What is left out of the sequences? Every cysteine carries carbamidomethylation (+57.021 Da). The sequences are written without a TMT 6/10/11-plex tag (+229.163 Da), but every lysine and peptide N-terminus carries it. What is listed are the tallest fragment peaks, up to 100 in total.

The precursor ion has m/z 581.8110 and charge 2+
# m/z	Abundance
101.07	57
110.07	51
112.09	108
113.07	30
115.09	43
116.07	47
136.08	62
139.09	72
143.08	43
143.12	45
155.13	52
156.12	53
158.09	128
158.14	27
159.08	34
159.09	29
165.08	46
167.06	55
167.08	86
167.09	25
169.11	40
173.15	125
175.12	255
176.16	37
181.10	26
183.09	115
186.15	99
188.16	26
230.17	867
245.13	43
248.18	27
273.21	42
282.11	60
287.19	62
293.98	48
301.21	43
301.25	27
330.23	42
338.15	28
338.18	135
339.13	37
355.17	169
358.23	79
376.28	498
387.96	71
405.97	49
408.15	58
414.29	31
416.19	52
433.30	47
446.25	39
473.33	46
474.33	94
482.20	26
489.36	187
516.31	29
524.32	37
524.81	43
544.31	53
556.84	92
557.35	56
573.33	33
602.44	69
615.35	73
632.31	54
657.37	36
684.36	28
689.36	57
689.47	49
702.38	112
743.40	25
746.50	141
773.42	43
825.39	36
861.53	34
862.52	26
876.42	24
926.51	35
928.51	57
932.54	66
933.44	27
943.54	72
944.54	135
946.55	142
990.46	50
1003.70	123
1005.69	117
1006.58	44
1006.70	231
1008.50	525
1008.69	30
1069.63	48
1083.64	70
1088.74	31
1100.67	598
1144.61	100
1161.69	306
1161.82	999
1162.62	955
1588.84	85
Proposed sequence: GAWASAQSR
Confidence: strong, 85%
Next best: something else (very weak, 15%)
Mass error: -1.6 ppm
Backbone bonds with an ion: 7 of 8
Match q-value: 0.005
Protein: Pyridoxine/pyridoxamine 5'-phosphate oxidase (pdxH, Q0K7Z0)
Residues: 134-142
Residues the ladder does not order: Q7-S8
Fragment matches: immonium Q at 101.07, immonium R-NH3 at 112.09, y_1-NH3 at 158.09, immonium W at 159.09, y_1 at 175.12, whole tag at 230.17, y_2-NH3 at 245.13, b_1 at 287.19, a_2 at 330.23, b_2 at 358.23, a_3 at 516.31, b_3 at 544.31, b_4 at 615.35, b_5-H2O at 684.36, b_5 at 702.38, b_6 at 773.42, precursor at 1162.62

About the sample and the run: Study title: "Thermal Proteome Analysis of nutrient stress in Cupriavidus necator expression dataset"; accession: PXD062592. The material is from Cupriavidus necator H16. Experimental condition: strain: H16; material: cells. Cleavage enzyme: trypsin. Instrument of acquisition: Q Exactive. Charge deconvolution was applied to those fragments whose charge was readable.